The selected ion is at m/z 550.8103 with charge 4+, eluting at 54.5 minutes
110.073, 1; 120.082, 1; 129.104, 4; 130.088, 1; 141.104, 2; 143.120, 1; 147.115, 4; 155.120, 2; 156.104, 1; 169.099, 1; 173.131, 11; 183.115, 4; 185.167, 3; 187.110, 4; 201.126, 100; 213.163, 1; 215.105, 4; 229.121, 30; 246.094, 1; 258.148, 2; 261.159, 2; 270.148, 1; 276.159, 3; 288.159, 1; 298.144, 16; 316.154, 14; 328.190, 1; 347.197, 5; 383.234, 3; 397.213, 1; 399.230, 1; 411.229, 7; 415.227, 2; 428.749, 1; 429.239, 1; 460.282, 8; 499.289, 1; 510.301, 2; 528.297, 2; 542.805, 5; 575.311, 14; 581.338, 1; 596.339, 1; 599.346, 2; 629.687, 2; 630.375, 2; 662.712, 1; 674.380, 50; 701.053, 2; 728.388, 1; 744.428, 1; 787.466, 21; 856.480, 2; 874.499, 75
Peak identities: y1+ 147.115, y2+ 261.159, y16+++ 629.687, y17+++ 662.712, y18+++ 701.053, b2+ 215.105, b4+ 415.227, y1-H2O+ 129.104, y1-NH3+ 130.088, y5-NH3+ 599.346, b4-H2O+ 397.213, a2+ 187.110, imm(H) 110.073, imm(F) 120.082
Call: VDVTATKFEELTHLEIINK, very likely
Elemental formula: C99H162N24O32; Intensity explained: 7%

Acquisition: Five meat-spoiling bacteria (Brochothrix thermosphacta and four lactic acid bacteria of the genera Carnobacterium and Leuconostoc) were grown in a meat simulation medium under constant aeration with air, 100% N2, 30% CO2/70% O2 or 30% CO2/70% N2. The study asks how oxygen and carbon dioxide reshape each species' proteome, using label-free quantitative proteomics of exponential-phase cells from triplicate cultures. Sample details: material: bacterial cells; medium: meat simulation medium; time: exponential growth phase. The proteins were cleaved with trypsin. Acquisition details: instrument Q Exactive HF-X, fragmentation HCD.